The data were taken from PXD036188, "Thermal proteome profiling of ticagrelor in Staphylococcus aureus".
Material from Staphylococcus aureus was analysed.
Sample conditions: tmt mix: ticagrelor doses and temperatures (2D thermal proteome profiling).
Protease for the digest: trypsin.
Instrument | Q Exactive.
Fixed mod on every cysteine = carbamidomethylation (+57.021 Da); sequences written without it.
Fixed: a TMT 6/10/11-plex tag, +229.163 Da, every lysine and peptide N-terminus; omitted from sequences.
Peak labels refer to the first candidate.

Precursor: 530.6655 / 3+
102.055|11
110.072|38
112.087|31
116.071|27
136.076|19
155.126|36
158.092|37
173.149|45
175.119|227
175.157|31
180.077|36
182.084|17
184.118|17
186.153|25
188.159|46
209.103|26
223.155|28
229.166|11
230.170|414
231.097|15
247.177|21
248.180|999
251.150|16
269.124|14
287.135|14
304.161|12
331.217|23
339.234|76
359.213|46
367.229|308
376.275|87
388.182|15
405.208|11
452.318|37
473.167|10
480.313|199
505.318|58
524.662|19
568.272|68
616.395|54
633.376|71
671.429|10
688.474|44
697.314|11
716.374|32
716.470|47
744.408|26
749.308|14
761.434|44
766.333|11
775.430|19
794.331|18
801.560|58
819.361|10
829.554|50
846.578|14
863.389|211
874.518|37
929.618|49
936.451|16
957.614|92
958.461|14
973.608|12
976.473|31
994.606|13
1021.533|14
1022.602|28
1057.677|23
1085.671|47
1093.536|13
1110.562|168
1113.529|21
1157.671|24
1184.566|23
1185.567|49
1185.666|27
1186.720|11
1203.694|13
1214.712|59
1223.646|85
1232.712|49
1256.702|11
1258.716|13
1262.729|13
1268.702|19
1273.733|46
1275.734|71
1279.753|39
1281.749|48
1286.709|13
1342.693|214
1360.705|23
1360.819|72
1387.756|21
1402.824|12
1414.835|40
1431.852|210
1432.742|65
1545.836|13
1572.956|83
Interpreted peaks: y1+ +K at 376.275 | y2+ +E at 505.318 | y3+ +Q at 633.376 | y4+ +Q at 761.434 | y5+ +L at 874.518 | y6++ +K at 616.395 | b1+ +E at 359.213 | b2+ +K at 716.470 | b3+ +L at 829.554 | b4+ +Q at 957.614 | b5+ +Q at 1085.671 | b6+ +E at 1214.712 | y4-NH3+ at 744.408 | a1+ at 331.217 | a2+ at 688.474 | a3+ at 801.560 | a4+ at 929.618 | a5+ at 1057.677 | a6+ at 1186.720 | precursor-H2O+++ at 524.662 | Imm-E at 102.055 | cleaved tag at 230.170
Sequence: EKLQQEK
Reliability: probable
Calculated mass: 1588.9757 Da
Intensity explained: 23%
Protein match: HTH-type transcriptional regulator rot (rot, Q99TA4)
Organism: Staphylococcus aureus
Neutral mass: 1588.975 Da
Stretches of unproven order: none